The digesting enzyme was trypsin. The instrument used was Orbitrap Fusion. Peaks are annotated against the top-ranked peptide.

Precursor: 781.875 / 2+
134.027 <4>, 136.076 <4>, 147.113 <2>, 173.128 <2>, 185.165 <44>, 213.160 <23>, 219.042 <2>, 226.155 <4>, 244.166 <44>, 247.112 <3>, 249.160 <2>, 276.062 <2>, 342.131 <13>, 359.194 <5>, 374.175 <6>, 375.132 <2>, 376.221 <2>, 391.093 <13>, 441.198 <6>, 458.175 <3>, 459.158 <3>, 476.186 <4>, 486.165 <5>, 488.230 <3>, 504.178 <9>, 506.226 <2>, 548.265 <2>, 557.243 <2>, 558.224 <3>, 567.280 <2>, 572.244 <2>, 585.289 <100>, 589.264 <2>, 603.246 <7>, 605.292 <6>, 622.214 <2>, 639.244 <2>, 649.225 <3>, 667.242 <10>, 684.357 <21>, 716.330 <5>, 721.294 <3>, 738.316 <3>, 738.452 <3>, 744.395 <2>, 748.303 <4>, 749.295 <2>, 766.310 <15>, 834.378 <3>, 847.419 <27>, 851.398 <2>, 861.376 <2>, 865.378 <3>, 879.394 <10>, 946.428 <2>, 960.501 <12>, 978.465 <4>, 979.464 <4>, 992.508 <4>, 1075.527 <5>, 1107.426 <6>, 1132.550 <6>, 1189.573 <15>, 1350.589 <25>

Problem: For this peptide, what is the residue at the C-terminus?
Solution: Lysine (K).

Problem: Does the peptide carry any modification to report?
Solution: Modified: yes (carboxymethylation on C3).

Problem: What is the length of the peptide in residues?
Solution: The peptide has 14 residues.

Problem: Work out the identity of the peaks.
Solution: y1+ +K (147.113), y2+ +P (244.166), y3+ +D (359.194), y4+ +E (488.230), y5+ +P (585.289), y6+ +V (684.357), y7+ +Y (847.419), y8+ +L (960.501), y10+ +GD (1132.550), y11+ +G (1189.573), y12+ +C(cm) (1350.589), b2+ +VL (213.160), b3+ +C(cm) (374.175), b6+ +GGD (603.246), b7+ +L (716.330), b8+ +Y (879.394), b9+ +V (978.465), y2-H2O+ (226.155), y5-H2O+ (567.280), b8-H2O+ (861.376), a2+ (185.165), a8+ (851.398), internal C(cm)G (219.042), internal PED (342.131), internal LYV (376.221), internal C(cm)GGD (391.093), internal VPED (441.198), Y immonium (136.076), b9+ 13C (979.464)

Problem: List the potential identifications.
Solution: VLC(cm)GGDLYVPEDPK
Match confidence: very high, 99%
Could also be: none